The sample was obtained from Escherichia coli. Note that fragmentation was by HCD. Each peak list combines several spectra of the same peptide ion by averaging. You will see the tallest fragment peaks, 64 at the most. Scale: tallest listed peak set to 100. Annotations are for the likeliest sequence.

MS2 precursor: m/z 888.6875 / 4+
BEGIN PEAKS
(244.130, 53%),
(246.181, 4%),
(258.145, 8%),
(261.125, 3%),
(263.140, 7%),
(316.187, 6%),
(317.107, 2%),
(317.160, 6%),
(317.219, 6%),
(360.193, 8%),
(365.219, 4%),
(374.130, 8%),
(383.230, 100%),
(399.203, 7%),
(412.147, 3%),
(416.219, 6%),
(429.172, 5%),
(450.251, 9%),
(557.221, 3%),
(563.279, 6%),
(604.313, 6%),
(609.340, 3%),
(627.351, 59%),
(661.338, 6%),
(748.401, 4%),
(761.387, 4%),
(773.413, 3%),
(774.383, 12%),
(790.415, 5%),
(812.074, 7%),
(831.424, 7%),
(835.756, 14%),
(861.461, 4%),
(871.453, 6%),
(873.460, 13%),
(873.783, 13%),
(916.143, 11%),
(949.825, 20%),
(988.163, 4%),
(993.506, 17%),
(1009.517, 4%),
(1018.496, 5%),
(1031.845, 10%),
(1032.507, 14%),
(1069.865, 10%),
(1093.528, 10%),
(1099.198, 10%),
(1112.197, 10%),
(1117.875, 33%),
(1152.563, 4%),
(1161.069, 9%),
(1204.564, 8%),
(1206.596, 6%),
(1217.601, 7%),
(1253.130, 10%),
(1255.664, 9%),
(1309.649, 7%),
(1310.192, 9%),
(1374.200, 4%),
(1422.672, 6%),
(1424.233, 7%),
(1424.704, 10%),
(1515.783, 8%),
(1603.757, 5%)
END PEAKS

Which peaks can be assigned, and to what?
246.181 [y2], 317.219 [y3], 831.424 [y7], 416.219 [y7++], 1093.528 [y9], 1206.596 [y10], 1422.672 [y12], 761.387 [y13++], 1018.496 [y18++], 1161.069 [y21++], 774.383 [y21+++], 1217.601 [y22++], 812.074 [y22+++], 1253.130 [y23++], 835.756 [y23+++], 1309.649 [y24++], 873.460 [y24+++], 916.143 [y25+++], 1424.233 [y26++], 949.825 [y26+++], 993.506 [y27+++], 1031.845 [y28+++], 1069.865 [y29+++], 1117.875 [y31+++], 258.145 [b3], 1603.757 [y14-NH3], 1009.517 [y18-H2O++], 1152.563 [y21-NH3++], 557.221 [b6-NH3], 244.130 [internal SGV], 317.107 [internal SND], 374.130 [internal GSND], 873.783 [y24+++ M+1]

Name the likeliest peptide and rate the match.
SIGSNDMTQLALGLDRDSGVVSELFDERNDAVK (0.99)

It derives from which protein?
Phosphoenolpyruvate synthase (ppsA, P23538), residues 699 to 731.